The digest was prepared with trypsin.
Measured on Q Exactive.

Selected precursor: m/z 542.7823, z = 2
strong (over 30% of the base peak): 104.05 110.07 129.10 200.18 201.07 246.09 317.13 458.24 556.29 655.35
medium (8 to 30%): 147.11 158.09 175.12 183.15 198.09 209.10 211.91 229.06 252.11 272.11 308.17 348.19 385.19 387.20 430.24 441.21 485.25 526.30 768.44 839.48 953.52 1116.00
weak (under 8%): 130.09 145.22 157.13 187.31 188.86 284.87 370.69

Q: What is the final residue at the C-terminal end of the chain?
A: K (lysine).

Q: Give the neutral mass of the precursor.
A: 1083.550 Da, which is the difference m/z − 1.00728 multiplied by 2.

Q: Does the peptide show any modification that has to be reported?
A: Modifications to report: none.

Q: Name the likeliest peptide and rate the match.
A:
1. MNALVAHNSK (confidence 0.99)

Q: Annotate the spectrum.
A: 147.11 = y1+, 348.19 = y3+, 485.25 = y4+, 556.29 = y5+, 655.35 = y6+, 768.44 = y7+, 839.48 = y8+, 953.52 = y9+, 246.09 = b2+, 317.13 = b3+, 129.10 = y1-H2O+, 130.09 = y1-NH3+, 229.06 = b2-NH3+, 209.10 = internal-AH, 252.11 = internal-HN, 104.05 = Imm-M, 110.07 = Imm-H

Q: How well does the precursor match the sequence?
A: The m/z calculates to 542.7820, so the error is +0.5 ppm.

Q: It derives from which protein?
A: Uncharacterized methyltransferase YbaJ (ybaJ, P70976), residues 1 to 10.

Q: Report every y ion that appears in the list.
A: y1, y3, y4, y5, y6, y7, y8 and y9.

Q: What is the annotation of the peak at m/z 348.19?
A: The peak at m/z 348.19 is assigned to y3+, which represents the last 3 residues (NSK), charge 1+.